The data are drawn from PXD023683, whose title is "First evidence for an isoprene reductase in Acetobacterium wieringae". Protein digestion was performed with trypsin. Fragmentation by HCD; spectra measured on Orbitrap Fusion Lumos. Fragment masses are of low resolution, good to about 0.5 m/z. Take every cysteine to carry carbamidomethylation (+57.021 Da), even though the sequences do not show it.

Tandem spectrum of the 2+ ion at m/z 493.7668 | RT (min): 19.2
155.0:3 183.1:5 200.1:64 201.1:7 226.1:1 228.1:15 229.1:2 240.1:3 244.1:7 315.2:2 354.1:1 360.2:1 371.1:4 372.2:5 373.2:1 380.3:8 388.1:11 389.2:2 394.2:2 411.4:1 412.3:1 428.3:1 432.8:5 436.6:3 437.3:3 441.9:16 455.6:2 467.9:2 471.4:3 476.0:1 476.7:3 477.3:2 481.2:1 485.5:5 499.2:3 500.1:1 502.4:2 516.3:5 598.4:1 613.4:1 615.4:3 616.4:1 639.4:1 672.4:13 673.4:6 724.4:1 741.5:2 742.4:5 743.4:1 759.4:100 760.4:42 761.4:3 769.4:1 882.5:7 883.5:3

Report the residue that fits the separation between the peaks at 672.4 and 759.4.
The interval measures 87.0 and matches serine (S), residue mass 87.0.

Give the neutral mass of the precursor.
Taking the proton mass 1.00728 off the m/z and then multiplying by 2 gives 985.519 Da.

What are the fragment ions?
a2 at 200.1, b2 at 228.1, y2 at 244.1, y7++ at 380.3, y6 at 672.4, y6 13C at 673.4, y7-NH3 at 742.4, y7 at 759.4, y7 13C at 760.4

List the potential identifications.
1. NISGNEKPK: 99%

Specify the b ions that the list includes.
b2.

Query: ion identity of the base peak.
The identity of the m/z 759.4 peak is y7: the last 7 residues (SGNEKPK), charge 1+.

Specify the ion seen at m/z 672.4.
For m/z 672.4, the assignment is y6: the last 6 residues (GNEKPK), charge 1+.